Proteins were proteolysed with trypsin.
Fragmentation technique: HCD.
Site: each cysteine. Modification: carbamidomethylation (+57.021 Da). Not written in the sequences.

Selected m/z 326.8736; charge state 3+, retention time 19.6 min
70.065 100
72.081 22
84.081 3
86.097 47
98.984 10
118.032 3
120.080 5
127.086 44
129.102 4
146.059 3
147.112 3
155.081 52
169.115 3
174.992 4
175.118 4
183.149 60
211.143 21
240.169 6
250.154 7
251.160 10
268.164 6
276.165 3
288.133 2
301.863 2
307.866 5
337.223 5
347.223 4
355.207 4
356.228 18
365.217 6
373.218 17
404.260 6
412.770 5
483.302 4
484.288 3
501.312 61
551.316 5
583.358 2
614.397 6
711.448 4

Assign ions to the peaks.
{"y1 +K": 147.11, "y3 +TR": 404.26, "y4 +P": 501.31, "y4^2": 251.16, "y5 +L": 614.40, "y6 +P": 711.45, "y6^2": 356.23, "y7^2 +I": 412.77, "y8^3 +P": 307.87, "b2 +GP": 155.08, "b3 +I": 268.16, "b4 +P": 365.22, "y1-18": 129.10, "y4-18": 483.30, "y4-17": 484.29, "y6-18^2": 347.22, "b3-18": 250.15, "a2": 127.09, "a3": 240.17, "a4": 337.22, "int(PI-28)": 183.15, "int(PI)": 211.14, "int(PTR)": 355.21, "Imm-P": 70.07, "Imm-K-17": 84.08, "Imm-L/I": 86.10}

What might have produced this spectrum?
GPIPLPTRK (almost certain, 99%)